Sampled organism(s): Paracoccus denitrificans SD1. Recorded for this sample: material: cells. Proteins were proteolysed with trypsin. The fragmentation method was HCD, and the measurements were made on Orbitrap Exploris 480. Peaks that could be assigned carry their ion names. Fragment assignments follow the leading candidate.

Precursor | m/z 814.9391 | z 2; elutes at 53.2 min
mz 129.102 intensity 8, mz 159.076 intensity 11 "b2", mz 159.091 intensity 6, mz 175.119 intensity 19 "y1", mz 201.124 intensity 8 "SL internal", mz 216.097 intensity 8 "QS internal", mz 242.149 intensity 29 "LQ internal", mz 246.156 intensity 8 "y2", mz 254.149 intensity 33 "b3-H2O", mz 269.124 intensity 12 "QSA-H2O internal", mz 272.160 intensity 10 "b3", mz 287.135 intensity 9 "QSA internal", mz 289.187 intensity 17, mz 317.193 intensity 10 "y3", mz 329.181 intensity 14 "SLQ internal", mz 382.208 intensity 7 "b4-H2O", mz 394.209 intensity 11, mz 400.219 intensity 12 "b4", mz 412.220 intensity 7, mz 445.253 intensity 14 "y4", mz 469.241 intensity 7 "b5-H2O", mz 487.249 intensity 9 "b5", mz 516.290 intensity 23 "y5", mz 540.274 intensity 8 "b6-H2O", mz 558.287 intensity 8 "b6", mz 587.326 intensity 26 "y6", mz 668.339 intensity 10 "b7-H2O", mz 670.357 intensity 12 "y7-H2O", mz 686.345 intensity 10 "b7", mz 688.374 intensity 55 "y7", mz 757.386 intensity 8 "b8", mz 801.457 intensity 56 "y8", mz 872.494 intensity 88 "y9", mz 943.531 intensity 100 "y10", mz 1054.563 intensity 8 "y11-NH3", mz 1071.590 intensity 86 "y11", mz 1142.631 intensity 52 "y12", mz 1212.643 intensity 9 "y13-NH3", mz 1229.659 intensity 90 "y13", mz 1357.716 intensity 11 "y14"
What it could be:
#1 ASLQSAQAALTAAQAAR (prob. 0.99)
Calculated mass: 1627.8642 Da; Mass error: -0.3 ppm; Intensity explained: 95%; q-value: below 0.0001; Protein match: Secretion protein HlyD family protein (Pden_2675, A1B5G8); Protein positions: 114-130; Observed mass: 1627.864 Da; Order not shown by the fragments: A1-S2